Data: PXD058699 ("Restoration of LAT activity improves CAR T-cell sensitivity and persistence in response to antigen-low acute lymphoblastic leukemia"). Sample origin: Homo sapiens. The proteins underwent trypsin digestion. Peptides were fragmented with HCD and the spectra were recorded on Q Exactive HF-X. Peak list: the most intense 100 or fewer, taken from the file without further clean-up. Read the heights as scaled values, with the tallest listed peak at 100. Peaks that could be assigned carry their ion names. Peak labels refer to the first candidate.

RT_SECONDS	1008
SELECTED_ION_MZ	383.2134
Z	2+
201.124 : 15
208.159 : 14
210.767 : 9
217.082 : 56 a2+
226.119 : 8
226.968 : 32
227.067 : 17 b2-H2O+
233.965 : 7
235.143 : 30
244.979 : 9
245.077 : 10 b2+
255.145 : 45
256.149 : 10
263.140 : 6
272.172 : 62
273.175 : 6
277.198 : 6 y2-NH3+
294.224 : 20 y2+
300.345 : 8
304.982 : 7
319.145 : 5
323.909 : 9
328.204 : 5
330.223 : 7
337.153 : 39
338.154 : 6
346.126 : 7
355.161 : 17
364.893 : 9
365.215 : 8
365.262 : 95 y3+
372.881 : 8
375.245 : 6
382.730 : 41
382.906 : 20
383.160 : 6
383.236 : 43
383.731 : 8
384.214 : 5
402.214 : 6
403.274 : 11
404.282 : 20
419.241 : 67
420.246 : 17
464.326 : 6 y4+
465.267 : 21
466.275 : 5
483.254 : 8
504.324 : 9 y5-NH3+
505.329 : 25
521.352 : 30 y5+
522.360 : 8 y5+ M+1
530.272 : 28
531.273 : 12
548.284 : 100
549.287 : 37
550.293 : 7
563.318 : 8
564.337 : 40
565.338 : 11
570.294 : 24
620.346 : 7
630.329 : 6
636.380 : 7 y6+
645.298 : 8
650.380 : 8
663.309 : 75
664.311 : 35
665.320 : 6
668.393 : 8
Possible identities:
* EDGVALR[Label:13C(6)]	99%
Modified residues: a heavy SILAC label on R7
Calculated mass: 764.4124 Da
Mass error: -0.2 ppm
Backbone bonds with an ion: 5 of 6
Measured neutral mass: 764.412 Da
Order not shown by the fragments: L6-R7